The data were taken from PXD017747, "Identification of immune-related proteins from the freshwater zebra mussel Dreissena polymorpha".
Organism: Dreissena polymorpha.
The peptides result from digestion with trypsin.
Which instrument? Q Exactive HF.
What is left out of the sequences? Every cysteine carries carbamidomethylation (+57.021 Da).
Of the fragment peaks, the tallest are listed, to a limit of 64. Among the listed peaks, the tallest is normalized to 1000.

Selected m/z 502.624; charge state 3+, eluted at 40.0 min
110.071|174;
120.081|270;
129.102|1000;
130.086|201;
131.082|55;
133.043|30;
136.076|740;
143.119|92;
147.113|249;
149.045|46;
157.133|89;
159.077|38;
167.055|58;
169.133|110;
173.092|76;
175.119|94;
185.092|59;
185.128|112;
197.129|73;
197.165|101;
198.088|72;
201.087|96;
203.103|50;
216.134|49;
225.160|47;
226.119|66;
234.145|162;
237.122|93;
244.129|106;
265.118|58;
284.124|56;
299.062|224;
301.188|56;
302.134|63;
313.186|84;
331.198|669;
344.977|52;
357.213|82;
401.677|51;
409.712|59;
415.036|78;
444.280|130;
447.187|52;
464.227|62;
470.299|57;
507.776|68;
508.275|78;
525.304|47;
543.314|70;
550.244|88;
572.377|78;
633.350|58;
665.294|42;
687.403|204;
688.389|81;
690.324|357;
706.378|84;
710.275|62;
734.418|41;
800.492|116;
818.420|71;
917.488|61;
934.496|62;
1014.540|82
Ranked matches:
1. KLAETYIDKLPSK (confident)
Modifications: none
Elemental formula: C69H116N16O21
Share of listed intensity explained: 53%
Bonds covered: 8 of 12
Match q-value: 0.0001
Precursor neutral mass: 1504.850 Da
Stretches of unproven order: K1-T5
Fragment assignments:
110.071|174 (unknown);
120.081|270 (unknown);
129.102|1000 (y1-H2O);
130.086|201 (y1-NH3);
131.082|55 (unknown);
133.043|30 (unknown);
136.076|740 (Y immonium);
143.119|92 (unknown);
147.113|249 (y1);
149.045|46 (unknown);
157.133|89 (unknown);
159.077|38 (unknown);
167.055|58 (unknown);
169.133|110 (unknown);
173.092|76 (unknown);
175.119|94 (unknown);
185.092|59 (unknown);
185.128|112 (unknown);
197.129|73 (unknown);
197.165|101 (unknown);
198.088|72 (unknown);
201.087|96 (unknown);
203.103|50 (unknown);
216.134|49 (y2-H2O);
225.160|47 (b2-NH3);
226.119|66 (unknown);
234.145|162 (y2);
237.122|93 (unknown);
244.129|106 (unknown);
265.118|58 (unknown);
284.124|56 (internal AET-H2O);
299.062|224 (unknown);
301.188|56 (unknown);
302.134|63 (internal AET);
313.186|84 (y3-H2O);
331.198|669 (y3);
344.977|52 (unknown);
357.213|82 (internal IDK);
401.677|51 (unknown);
409.712|59 (unknown);
415.036|78 (unknown);
444.280|130 (y4);
447.187|52 (unknown);
464.227|62 (unknown);
470.299|57 (internal IDKL);
507.776|68 (unknown);
508.275|78 (unknown);
525.304|47 (b5-H2O);
543.314|70 (b5);
550.244|88 (unknown);
572.377|78 (y5);
633.350|58 (unknown);
665.294|42 (unknown);
687.403|204 (y6);
688.389|81 (unknown);
690.324|357 (unknown);
706.378|84 (b6);
710.275|62 (unknown);
734.418|41 (unknown);
800.492|116 (y7);
818.420|71 (unknown);
917.488|61 (unknown);
934.496|62 (b8);
1014.540|82 (unknown)